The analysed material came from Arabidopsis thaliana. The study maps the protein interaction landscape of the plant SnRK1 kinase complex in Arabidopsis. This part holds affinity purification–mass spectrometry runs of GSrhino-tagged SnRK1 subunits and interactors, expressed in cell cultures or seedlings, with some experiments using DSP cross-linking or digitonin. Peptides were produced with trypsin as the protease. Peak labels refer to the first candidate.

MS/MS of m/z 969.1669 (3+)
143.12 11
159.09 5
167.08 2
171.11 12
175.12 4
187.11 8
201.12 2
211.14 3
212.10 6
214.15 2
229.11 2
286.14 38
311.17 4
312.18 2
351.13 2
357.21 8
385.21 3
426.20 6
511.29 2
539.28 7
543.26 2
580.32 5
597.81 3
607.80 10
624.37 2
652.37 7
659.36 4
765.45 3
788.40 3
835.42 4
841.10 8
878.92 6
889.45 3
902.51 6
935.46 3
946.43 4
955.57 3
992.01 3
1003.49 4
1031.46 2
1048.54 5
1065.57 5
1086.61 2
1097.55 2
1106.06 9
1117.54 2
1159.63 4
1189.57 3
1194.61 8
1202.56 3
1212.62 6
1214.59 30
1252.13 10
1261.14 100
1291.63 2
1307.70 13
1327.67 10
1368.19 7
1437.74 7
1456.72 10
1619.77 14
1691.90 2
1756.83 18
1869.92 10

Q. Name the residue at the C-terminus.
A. It is arginine (R).

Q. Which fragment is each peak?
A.
175.12,y1
312.18,y2
659.36,y5
788.40,y6
889.45,y7
1003.49,y8
1117.54,y9
1214.59,y10
607.80,y10^2+
1327.67,y11
1456.72,y12
1619.77,y13
1756.83,y14
878.92,y14^2+
1869.92,y15
935.46,y15^2+
992.01,y16^2+
1048.54,y17^2+
1106.06,y18^2+
1212.62,y20^2+
1261.14,y21^2+
1368.19,y23^2+
171.11,b2
286.14,b3
385.21,b4
1691.90,b15
1097.55,y18-NH3^2+
1252.13,y21-H2O^2+
143.12,a2
357.21,a4
211.14,internal LP
212.10,internal PN
311.17,internal VPN
426.20,internal DVPN
539.28,internal PNVDL
543.26,internal IHYE
652.37,internal PNVDLI

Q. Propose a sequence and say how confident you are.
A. GLDVPNVDLIIHYELPNNTETFVHR, 0.99

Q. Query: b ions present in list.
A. b2, b3, b4 and b15.

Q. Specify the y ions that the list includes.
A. y1, y2, y5, y6, y7, y8, y9, y10, y11, y12, y13, y14, y15, y16, y17, y18, y20, y21 and y23.

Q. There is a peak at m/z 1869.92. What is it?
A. Ion: y15. m/z: 1869.92. Corresponds to the last 15 residues (IHYELPNNTETFVHR), charge 1+.